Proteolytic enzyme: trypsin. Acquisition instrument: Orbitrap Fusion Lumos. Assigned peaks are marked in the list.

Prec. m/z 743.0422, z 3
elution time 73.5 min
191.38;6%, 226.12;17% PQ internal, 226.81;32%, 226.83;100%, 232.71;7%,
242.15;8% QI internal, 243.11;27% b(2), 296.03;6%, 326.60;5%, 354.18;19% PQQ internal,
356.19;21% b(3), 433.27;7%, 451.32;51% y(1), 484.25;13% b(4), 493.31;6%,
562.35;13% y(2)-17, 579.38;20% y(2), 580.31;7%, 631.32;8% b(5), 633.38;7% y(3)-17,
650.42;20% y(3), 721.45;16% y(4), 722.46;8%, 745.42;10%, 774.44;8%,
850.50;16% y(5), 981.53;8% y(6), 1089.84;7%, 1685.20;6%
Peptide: NQIQFFDPQQMEAAQK(tmtpro) (99%)
Modifications: a TMTpro tag on K16 | Chemical formula: C92[13C]7H152N24[15N]2O30S | Matched intensity: 55% | Bonds covered: 10 of 15 | Observed mass: 2226.105 Da | Order not shown by the fragments: N1-Q2, F6-Q10